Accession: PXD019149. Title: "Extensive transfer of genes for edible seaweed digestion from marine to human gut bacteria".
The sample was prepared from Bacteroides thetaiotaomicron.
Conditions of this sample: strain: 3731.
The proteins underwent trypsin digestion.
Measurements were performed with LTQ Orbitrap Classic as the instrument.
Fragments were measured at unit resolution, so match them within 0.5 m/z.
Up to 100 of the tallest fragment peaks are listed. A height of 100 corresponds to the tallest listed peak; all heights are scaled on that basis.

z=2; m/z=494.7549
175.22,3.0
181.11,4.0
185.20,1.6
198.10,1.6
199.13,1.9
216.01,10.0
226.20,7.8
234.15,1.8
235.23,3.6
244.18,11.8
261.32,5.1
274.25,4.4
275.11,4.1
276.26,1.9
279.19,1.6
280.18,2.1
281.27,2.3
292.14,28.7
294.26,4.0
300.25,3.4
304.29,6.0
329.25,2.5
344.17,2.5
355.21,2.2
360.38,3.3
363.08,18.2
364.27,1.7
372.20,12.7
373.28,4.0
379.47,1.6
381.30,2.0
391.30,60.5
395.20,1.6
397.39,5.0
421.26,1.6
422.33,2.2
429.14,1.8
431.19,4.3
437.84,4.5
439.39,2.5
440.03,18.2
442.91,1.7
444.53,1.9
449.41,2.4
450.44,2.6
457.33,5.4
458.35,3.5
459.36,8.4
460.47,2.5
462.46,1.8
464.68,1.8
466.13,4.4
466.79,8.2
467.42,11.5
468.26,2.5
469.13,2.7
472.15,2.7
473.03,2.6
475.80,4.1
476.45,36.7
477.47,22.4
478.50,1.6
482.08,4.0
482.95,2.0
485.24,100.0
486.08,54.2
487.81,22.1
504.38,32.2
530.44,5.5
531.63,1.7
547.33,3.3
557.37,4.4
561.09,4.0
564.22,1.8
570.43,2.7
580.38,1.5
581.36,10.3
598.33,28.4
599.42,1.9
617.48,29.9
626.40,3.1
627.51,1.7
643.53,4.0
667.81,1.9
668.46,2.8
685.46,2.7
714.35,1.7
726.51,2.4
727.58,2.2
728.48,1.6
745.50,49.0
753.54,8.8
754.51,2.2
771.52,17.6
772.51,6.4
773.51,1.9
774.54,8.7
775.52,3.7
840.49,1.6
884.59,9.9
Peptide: NEQILSER
Match confidence: 0.50
Also possible: NEQLISER (confidence 0.50)
The I/L forms fit the peaks equally well.
Peak labels, assuming the first: 175.22: y1, 304.29: y2, 391.30: y3, 504.38: y4, 617.48: y5, 745.50: y6, 244.18: b2, 372.20: b3, 485.24: b4, 598.33: b5, 685.46: b6, 226.20: b2-H2O, 355.21: b3-NH3, 581.36: b5-NH3, 668.46: b6-NH3, 344.17: a3, 457.33: a4, 570.43: a5